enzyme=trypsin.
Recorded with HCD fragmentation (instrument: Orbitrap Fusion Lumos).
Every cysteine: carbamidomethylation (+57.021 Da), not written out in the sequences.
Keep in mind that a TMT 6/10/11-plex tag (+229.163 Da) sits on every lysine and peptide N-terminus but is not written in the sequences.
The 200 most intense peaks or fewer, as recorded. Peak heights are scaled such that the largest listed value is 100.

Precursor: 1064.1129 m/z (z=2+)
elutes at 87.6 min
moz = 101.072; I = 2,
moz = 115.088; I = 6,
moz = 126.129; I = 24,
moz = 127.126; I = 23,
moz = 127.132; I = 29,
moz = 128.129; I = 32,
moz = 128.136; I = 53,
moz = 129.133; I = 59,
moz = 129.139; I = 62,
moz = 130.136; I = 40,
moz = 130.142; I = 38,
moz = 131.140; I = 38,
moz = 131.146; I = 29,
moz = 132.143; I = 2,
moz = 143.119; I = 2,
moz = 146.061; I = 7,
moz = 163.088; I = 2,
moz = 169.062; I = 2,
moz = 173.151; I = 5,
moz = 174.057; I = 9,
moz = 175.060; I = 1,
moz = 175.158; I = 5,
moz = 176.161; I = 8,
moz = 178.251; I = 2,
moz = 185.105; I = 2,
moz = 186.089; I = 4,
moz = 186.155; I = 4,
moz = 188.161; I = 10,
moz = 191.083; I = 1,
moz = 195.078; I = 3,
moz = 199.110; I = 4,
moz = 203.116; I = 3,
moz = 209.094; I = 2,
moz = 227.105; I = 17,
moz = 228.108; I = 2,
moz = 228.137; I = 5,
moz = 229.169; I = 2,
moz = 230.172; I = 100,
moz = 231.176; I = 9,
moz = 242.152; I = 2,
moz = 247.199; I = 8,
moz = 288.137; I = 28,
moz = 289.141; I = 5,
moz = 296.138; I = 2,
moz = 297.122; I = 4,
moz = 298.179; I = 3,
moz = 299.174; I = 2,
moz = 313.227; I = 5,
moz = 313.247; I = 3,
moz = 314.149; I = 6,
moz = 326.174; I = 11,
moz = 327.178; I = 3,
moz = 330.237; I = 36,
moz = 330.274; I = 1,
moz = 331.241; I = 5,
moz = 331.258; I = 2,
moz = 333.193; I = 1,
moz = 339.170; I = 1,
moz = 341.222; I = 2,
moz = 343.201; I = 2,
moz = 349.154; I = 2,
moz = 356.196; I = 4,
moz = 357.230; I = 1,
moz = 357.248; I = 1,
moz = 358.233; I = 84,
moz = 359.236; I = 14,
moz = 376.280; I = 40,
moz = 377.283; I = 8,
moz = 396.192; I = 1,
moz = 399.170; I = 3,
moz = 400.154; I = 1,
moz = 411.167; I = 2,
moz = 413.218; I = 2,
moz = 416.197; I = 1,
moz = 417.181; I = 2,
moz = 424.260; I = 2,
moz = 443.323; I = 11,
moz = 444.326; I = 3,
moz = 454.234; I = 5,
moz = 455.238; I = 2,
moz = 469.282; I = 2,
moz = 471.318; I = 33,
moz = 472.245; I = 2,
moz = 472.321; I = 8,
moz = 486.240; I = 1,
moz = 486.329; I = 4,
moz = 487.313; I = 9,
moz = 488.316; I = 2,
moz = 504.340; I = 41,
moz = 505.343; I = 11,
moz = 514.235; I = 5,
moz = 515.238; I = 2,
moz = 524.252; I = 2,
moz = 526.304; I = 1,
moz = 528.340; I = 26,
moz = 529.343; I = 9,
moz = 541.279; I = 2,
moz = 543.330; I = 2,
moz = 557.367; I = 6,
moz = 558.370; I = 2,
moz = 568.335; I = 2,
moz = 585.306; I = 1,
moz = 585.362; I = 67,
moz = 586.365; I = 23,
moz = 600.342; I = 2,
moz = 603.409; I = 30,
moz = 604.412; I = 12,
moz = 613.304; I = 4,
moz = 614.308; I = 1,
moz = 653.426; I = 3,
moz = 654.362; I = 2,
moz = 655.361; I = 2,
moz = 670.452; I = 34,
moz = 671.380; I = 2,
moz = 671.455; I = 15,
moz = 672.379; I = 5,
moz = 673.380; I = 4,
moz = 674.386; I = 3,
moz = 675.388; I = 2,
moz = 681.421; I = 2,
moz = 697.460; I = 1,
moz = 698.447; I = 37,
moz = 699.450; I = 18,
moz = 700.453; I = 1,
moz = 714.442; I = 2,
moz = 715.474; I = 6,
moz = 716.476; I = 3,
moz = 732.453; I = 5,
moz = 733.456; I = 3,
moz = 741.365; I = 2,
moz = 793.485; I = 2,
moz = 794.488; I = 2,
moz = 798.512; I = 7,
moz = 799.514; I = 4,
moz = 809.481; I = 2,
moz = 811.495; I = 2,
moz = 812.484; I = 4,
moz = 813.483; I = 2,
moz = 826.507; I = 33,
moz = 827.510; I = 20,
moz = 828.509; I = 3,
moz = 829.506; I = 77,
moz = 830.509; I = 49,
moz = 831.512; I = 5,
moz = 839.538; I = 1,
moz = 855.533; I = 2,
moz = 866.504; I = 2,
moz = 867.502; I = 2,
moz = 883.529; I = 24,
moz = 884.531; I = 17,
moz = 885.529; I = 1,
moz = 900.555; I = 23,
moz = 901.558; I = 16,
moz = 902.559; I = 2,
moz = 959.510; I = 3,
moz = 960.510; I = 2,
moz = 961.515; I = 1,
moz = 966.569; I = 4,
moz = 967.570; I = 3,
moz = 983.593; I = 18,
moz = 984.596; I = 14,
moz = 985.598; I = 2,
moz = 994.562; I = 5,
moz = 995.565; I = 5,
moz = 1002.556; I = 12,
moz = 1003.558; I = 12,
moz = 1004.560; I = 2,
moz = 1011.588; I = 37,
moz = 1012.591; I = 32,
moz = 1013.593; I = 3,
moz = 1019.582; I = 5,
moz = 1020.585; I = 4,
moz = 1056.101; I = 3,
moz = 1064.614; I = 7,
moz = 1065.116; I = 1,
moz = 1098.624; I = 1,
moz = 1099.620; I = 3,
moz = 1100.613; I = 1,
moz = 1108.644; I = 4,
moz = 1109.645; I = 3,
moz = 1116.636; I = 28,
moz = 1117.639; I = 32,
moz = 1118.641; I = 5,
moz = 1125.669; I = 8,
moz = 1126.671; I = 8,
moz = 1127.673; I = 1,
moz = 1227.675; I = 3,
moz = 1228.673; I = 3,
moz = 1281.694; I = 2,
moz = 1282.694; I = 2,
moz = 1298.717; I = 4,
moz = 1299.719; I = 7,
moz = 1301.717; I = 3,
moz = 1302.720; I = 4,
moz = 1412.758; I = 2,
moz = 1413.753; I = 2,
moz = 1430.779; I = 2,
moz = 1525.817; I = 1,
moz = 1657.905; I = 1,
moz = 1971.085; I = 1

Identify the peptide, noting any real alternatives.
QLGGIQGQPW(kyn)PEVQK - 0.90

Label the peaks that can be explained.
- whole tag, 230.172
- b1+, 358.233
- y5+, 829.506
- b4+, 585.362
- tag reporter, 129.139
- tag reporter, 129.133
- tag reporter, 128.136
- y5+ iso1, 830.509
- y2+, 504.340
- y1+, 376.280
- tag reporter, 130.136
- tag reporter, 131.140
- tag reporter, 130.142
- b8+, 1011.588
- b5+, 698.447
- a1+, 330.237
- a5+, 670.452
- b2+, 471.318
- b6+, 826.507
- y7+ iso1, 1117.639
- tag reporter, 128.129
- b8+ iso1, 1012.591
- y3+, 603.409
- tag reporter, 127.132
- tag reporter, 131.146
- int PW(kyn), 288.137
- y7+, 1116.636
- b3+, 528.340
- b7+, 883.529
- tag reporter, 126.129
- b4+ iso1, 586.365
- tag reporter, 127.126
- b6+ iso1, 827.510
- b5+ iso1, 699.450
- a8+, 983.593
- b7+ iso1, 884.531
- int PE, 227.105
- a5+ iso1, 671.455
- a8+ iso1, 984.596
- b1+ iso1, 359.236
- y6-NH3+, 1002.556
- y3+ iso1, 604.412
- y6-NH3+ iso1, 1003.558
- a2+, 443.323
- int PEV, 326.174
- y2+ iso1, 505.343
- whole tag iso1, 231.176
- y2-NH3+, 487.313
- b3+ iso1, 529.343
- b2+ iso1, 472.321
- y1+ iso1, 377.283
- a6+, 798.512
- a4+, 557.367
- int QGQ, 314.149
- int PW(kyn)PE, 514.235
- b8-NH3+, 994.562
- int PEVQ, 454.234
- a1+ iso1, 331.241
- int PW(kyn) iso1, 289.141
- y6+, 1019.582
- y7+ iso2, 1118.641
- int VQ, 228.137
- y5+ iso2, 831.512
- b8-NH3+ iso1, 995.565
- y4+, 732.453
- int PE-CO, 199.110
- a6+ iso1, 799.514
- y6+ iso1, 1020.585
- y9+ iso1, 1302.720
- int QG, 186.089
- int PW(kyn)PEV, 613.304
- b9+, 1108.644
- int GGIQ, 356.196
- y2-H2O+, 486.329
- b10+, 1298.717
- y5-NH3+, 812.484
- b9+ iso1, 1109.645
- b8+ iso2, 1013.593
- y8-NH3+ iso1, 1228.673
- int PEV iso1, 327.178
- int W(kyn)PE-H2O, 399.170
- y9+, 1301.717
- y4+ iso1, 733.456
- a2+ iso1, 444.326
- y8-NH3+, 1227.675
- y7-NH3+, 1099.620
- b6+ iso2, 828.509
- y5-H2O+, 811.495
- y2-NH3+ iso1, 488.316
- b10-NH3+ iso1, 1282.694
- b4-NH3+, 568.335
- Q immonium, 101.072
- int IQ, 242.152
- int W(kyn)PE, 417.181
- a4+ iso1, 558.370
- b6-NH3+, 809.481
- int PW(kyn)PEVQ, 741.365
- b7-NH3+, 866.504
- int PE-H2O, 209.094
- int PW(kyn)PE iso1, 515.238
- b7-NH3+ iso1, 867.502
- int LGGI, 341.222
- int GIQ, 299.174
- b5-NH3+, 681.421
- b10-NH3+, 1281.694
- int PEVQ iso1, 455.238
- y10-NH3+ iso1, 1413.753
- int PE iso1, 228.108
- tag reporter iso1, 132.143
- y4-H2O+, 714.442
- a7+, 855.533
- y6-NH3+ iso2, 1004.560
- y10-NH3+, 1412.758
- y5-NH3+ iso1, 813.483
- a8+ iso2, 985.598
- b7+ iso2, 885.529
- y7-NH3+ iso1, 1100.613
- int PW(kyn)PEV iso1, 614.308
- int QPW(kyn), 416.197
- b5+ iso2, 700.453
- y7-H2O+, 1098.624

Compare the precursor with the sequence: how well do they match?
With a calculated m/z of 1064.1018, the error comes to +10.5 ppm.

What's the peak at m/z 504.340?
Assignment for m/z 504.340: y2+, i.e. the last 2 residues (QK), charge 1+.

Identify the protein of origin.
Nicotinate-nucleotide--dimethylbenzimidazole phosphoribosyltransferase (cobT, B8G2F3), residues 63 to 77.